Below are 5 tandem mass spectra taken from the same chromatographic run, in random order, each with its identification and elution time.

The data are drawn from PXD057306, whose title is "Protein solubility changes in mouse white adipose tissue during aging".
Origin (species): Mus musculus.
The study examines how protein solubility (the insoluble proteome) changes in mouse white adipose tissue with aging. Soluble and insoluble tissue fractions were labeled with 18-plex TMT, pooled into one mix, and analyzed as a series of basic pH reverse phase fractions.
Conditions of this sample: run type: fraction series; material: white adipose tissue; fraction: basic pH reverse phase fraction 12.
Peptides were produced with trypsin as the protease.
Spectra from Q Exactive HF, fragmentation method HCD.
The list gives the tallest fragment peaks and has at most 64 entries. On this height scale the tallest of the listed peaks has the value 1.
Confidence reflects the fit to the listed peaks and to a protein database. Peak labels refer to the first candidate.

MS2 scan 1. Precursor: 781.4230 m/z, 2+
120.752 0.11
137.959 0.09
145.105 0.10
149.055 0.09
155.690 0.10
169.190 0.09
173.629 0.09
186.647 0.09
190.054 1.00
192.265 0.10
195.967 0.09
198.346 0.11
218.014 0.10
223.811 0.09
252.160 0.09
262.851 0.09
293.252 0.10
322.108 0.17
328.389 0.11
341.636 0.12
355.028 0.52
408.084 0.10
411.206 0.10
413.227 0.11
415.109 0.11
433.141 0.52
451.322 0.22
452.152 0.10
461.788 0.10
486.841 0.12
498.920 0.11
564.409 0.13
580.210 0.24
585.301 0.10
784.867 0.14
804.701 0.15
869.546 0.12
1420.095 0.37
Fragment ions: 190.054 -> b1; 433.141 -> b3; 580.210 -> b4; 451.322 -> y1; 564.409 -> y2; 869.546 -> y5
Proposed peptide: [Acetyl]-M[Oxidation]DQFISAFLK[TMTpro] (near certain, 99%)
Elution time: 87.2 minutes

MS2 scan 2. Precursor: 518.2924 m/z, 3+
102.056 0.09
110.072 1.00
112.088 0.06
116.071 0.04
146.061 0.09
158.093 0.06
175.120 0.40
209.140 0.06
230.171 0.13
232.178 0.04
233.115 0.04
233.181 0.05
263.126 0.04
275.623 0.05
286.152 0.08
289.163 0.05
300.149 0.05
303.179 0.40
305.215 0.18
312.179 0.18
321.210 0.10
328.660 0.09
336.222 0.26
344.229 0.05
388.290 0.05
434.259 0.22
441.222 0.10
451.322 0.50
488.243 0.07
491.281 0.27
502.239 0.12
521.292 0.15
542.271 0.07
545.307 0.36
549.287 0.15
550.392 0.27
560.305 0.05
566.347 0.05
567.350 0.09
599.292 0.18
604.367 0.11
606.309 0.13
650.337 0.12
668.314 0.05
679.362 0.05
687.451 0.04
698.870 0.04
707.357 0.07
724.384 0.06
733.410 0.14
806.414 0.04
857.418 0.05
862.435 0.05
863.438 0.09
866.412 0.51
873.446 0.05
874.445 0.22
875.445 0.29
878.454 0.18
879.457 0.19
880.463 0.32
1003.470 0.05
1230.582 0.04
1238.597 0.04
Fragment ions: 110.072 -> immonium H; 866.412 -> b5; 451.322 -> y1; 550.392 -> y2; 434.259 -> b1; 305.215 -> intact tag; 521.292 -> b2; 650.337 -> b3; 502.239 -> b6²⁺; 102.056 -> immonium E; 1003.470 -> b6; 344.229 -> y3²⁺; 560.305 -> y7²⁺; 687.451 -> y3
Proposed peptide: [TMTpro]-ESETDHVK[TMTpro] (near certain, 99%)
Elution time: 9.0 minutes

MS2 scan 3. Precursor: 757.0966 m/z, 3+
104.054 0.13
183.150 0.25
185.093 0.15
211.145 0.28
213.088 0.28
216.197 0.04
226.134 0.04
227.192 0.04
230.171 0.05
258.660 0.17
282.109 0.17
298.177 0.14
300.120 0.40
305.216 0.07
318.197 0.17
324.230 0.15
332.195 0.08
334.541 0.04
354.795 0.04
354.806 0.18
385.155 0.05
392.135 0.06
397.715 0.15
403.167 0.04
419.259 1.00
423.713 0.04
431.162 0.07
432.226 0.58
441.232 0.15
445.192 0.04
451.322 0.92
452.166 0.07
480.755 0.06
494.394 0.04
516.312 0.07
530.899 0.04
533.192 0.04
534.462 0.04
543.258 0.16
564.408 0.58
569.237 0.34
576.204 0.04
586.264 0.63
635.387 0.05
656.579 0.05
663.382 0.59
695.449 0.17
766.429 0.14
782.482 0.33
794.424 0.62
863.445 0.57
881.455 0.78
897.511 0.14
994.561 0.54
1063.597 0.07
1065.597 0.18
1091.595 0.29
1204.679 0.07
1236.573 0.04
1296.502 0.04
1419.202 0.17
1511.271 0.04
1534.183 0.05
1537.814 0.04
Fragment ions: 419.259 -> b1; 451.322 -> y1; 881.455 -> b5; 794.424 -> b4; 663.382 -> b3; 564.408 -> y2; 863.445 -> b5-H2O; 994.561 -> y6; 300.120 -> int(PDS); 782.482 -> y4; 1091.595 -> b7; 213.088 -> int(PD); 211.145 -> int(PL); 183.150 -> int(PL-CO); 1065.597 -> y7; 695.449 -> y3; 282.109 -> int(PDS-H2O); 324.230 -> int(PLL); 185.093 -> int(SP); 298.177 -> int(SPL); 897.511 -> y5; 766.429 -> a4; 104.054 -> immonium M; 305.216 -> intact tag; 1063.597 -> a7; 1204.679 -> b8; 431.162 -> int(PDSM); 516.312 -> b2; 635.387 -> a3
Proposed peptide: [TMTpro]-NPFMSPLLAPDSMLK[TMTpro] (near certain, 99%)
Elution time: 81.6 minutes

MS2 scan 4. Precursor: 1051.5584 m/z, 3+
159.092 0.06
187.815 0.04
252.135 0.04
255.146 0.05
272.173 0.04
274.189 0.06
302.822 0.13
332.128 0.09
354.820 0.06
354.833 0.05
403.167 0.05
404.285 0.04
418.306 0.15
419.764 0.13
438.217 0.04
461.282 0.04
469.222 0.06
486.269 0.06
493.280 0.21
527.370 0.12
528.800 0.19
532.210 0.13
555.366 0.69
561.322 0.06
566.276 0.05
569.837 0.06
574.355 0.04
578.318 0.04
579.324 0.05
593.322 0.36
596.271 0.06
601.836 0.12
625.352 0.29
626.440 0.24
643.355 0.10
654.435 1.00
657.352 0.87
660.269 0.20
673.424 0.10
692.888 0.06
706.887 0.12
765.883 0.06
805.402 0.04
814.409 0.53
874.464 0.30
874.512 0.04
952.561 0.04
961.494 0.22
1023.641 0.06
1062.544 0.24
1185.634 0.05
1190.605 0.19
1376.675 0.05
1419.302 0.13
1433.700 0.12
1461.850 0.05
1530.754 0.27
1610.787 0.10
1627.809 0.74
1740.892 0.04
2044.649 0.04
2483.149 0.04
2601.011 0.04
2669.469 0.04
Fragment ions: 654.435 -> b3; 657.352 -> b9²⁺; 1627.809 -> y14; 555.366 -> b2; 814.409 -> y14²⁺; 593.322 -> b8²⁺; 874.464 -> y7; 1530.754 -> y13; 626.440 -> a3; 1062.544 -> y9; 961.494 -> y8; 493.280 -> b6²⁺; 660.269 -> int(PSM[Oxidation]AEQ); 1190.605 -> y10; 528.800 -> b7²⁺; 418.306 -> b1; 532.210 -> int(PSM[Oxidation]AE); 419.764 -> b5²⁺; 1433.700 -> y12; 527.370 -> a2; 706.887 -> b10²⁺; 1610.787 -> y14-NH3; 332.128 -> int(PSM[Oxidation]); 159.092 -> immonium W; 469.222 -> int(PGWQ); 765.883 -> y13²⁺; 1185.634 -> b8; 403.167 -> int(PSM[Oxidation]A); 1461.850 -> b11-CH4SO; 255.146 -> y2-NH3; 1376.675 -> y11; 566.276 -> int(PPGWQ); 252.135 -> int(PPG); 805.402 -> y14-H2O²⁺; 438.217 -> int(PPGW); 1740.892 -> y15; 272.173 -> y2
Proposed peptide: [TMTpro]-LHVPSM[Oxidation]AEQVLPPGWQTSPAFTWPR (near certain, 99%)
Elution time: 72.6 minutes

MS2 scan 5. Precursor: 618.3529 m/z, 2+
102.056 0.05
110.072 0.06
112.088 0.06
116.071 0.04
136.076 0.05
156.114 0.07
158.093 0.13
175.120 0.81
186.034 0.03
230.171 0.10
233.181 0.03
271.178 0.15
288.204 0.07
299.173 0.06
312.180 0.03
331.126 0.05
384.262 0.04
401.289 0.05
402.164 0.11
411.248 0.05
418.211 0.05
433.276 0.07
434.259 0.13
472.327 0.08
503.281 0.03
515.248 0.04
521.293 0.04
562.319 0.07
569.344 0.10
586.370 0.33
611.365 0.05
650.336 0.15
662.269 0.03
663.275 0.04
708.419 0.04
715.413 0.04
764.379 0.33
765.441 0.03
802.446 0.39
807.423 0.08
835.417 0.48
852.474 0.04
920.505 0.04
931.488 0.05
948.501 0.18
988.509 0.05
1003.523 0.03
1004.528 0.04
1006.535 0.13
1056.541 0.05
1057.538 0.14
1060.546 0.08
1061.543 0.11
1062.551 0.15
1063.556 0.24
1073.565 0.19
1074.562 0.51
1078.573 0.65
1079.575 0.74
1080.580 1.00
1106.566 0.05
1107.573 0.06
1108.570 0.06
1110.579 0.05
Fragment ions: 175.120 -> y1; 835.417 -> b5; 802.446 -> y7; 586.370 -> y5; 764.379 -> b4; 948.501 -> b6; 650.336 -> b3; 271.178 -> y2-NH3; 434.259 -> b1; 158.093 -> y1-NH3; 402.164 -> int(SENA); 569.344 -> y5-NH3; 807.423 -> a5; 472.327 -> y4; 288.204 -> y2; 112.088 -> immonium R-NH3; 299.173 -> int(NAI); 401.289 -> y3; 102.056 -> immonium E; 331.126 -> int(SEN); 521.293 -> b2; 384.262 -> y3-NH3; 715.413 -> y6; 920.505 -> a6; 503.281 -> b2-H2O
Proposed peptide: [TMTpro]-ESENAIIR (near certain, 99%)
Elution time: 13.4 minutes